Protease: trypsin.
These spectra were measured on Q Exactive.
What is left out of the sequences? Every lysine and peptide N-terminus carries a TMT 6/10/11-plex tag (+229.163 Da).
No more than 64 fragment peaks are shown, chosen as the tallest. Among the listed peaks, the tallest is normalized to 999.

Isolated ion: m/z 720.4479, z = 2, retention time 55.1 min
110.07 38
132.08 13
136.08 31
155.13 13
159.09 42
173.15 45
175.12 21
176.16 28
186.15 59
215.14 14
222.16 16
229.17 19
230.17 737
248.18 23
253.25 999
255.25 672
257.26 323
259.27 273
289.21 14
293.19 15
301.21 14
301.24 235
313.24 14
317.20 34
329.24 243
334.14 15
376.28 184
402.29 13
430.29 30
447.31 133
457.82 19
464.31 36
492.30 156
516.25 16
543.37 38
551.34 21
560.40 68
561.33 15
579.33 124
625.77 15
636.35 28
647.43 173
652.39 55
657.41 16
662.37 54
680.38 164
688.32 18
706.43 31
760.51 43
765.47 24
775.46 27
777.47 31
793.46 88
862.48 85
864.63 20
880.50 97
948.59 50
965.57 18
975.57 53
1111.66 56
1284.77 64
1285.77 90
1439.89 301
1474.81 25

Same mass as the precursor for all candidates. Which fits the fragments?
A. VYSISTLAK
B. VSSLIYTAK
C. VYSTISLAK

VYSTISLAK, labeled C.

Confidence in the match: 99%
What each peak is:
ion	m/z
imm. Y	136.08
whole tag	230.17
a1	301.24
b1	329.24
y1	376.28
y2-NH3	430.29
y2	447.31
a2	464.31
b2	492.30
y3-NH3	543.37
a3	551.34
y3	560.40
b3-H2O	561.33
b3	579.33
y4	647.43
a4	652.39
b4-H2O	662.37
b4	680.38
y5	760.51
a5	765.47
b5-H2O	775.46
b5	793.46
b6-H2O	862.48
b6	880.50
y7	948.59
b7-H2O	975.57
y8	1111.66
prec	1439.89